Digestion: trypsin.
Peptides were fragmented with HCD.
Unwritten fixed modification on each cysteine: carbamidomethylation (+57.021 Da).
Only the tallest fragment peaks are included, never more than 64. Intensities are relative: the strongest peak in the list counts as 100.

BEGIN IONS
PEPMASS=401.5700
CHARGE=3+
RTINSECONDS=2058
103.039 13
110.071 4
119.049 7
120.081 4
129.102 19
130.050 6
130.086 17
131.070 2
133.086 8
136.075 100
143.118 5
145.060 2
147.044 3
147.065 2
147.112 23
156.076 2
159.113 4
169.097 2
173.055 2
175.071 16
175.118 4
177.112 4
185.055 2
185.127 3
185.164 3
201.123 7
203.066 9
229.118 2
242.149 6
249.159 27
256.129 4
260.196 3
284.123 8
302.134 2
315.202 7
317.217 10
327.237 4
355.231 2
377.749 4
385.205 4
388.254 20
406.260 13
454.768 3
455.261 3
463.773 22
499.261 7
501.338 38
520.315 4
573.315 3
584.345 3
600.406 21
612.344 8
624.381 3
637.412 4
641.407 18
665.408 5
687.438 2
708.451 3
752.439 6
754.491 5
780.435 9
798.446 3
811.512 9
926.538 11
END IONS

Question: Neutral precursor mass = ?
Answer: It comes to 1201.688 Da, via (m/z − 1.00728) × 3.

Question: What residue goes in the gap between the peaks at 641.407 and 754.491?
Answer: Gap 113.084: leucine or isoleucine (L/I), residue mass 113.084.

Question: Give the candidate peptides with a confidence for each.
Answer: YLN(+0.98)GLGRLPAK (probable)

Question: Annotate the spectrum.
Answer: {"147.112": "y1 +K", "315.202": "y3 +PA", "641.407": "y6 +GRL", "754.491": "y7 +L", "377.749": "y7^2+", "811.512": "y8 +G", "406.260": "y8^2+", "926.538": "y9 +N(+0.98)", "463.773": "y9^2+", "520.315": "y10^2+ +L", "129.102": "y1-H2O", "130.086": "y1-NH3", "201.123": "y2-NH3", "624.381": "y6-NH3", "455.261": "y9-NH3^2+", "249.159": "a2", "145.060": "N(+0.98)G-CO internal", "169.097": "PA internal", "173.055": "N(+0.98)G internal", "229.118": "LN(+0.98) internal", "136.075": "Imm-Y"}

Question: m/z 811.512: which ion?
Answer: At m/z 811.512: y8, corresponding to the last 8 residues (GLGRLPAK), charge 1+.

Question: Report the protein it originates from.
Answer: E3 SUMO-protein ligase PIAS4 (PIAS4, Q8N2W9), residues 115 to 125.

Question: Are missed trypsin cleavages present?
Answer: n = 1; after R7.